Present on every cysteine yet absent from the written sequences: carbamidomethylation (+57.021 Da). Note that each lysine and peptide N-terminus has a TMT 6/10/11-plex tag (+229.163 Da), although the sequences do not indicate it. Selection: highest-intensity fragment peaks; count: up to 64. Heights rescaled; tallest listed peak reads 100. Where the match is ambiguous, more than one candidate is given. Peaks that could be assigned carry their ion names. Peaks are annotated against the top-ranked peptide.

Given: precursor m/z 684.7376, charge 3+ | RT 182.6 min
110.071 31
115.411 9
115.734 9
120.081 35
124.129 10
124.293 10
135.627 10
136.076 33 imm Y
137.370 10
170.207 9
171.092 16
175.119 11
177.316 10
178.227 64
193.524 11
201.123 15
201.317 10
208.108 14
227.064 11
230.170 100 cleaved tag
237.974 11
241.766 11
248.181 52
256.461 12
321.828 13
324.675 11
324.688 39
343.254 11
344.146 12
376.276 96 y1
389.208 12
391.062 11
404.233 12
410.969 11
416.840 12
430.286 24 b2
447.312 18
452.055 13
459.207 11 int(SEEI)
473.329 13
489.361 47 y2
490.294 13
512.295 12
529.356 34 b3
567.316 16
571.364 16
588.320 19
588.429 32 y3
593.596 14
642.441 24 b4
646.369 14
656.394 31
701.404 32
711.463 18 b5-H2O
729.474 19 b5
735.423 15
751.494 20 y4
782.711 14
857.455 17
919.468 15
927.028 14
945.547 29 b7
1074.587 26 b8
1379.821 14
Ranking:
* SIVLSSEEINYVIK, 99%
Formula: C88[13C]8H160N18[15N]2O28 | Bond coverage: 10 of 13 | Measured neutral mass: 2051.191 Da

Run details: organism=Mus musculus. Recorded for this sample: strain: mouse embryonic fibroblasts; material: cells; medium: 25 mM glucose medium; extract: Fe-NTA phosphopeptide enrichment; mixed genotypes: IRE1 knockout and IRE1 knockout with IRE1-HA re-expression. Proteolysis was carried out with trypsin. Precursors were fragmented using HCD; instrument: Orbitrap Fusion Lumos.